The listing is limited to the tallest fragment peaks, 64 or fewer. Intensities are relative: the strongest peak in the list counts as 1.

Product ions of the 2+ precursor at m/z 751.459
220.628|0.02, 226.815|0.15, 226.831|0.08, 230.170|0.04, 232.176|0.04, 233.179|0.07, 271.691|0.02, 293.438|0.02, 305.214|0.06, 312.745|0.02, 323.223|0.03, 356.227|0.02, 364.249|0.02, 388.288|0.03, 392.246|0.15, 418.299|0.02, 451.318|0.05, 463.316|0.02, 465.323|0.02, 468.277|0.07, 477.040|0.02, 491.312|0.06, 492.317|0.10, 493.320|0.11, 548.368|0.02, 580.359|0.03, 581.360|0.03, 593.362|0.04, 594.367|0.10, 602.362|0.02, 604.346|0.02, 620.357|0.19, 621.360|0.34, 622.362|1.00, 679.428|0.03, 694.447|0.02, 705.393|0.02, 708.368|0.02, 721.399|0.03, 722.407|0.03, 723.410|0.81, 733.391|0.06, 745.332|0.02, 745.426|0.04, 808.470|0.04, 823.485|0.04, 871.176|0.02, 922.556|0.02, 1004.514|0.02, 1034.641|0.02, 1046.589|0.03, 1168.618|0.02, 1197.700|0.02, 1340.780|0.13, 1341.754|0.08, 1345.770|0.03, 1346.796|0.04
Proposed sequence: [+304.2071]-YILEVEK[+304.2071]
Conf.: 0.90
Formula: C58[13C]14H118N10[15N]4O19; Share of listed intensity explained: 9%; Cleavages seen: 6 of 6; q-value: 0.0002; Precursor neutral mass: 1500.903 Da
Explained peaks: 451.32: y1 +K[+304.2071]; 580.36: y2 +E; 679.43: y3 +V; 808.47: y4 +E; 1034.64: y6 +IL; 468.28: b1 +[+304.2071]-Y; 581.36: b2 +I; 694.45: b3 +L; 823.49: b4 +E; 922.56: b5 +V; 305.21: whole tag

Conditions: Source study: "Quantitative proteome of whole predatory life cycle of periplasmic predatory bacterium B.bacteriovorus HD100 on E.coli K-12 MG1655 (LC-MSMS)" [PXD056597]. The specimen is from Bdellovibrio bacteriovorus HD100. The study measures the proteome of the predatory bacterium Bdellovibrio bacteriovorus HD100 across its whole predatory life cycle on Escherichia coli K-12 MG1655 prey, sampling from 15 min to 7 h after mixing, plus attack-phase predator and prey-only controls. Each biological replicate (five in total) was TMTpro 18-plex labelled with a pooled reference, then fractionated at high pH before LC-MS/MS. Conditions of this sample: strain: HD100 and K-12 MG1655; material: cell pellet; genotype: wild type; medium: Ca/HEPES buffer. The proteins had been digested by trypsin. The peptides were measured on Orbitrap Fusion Lumos.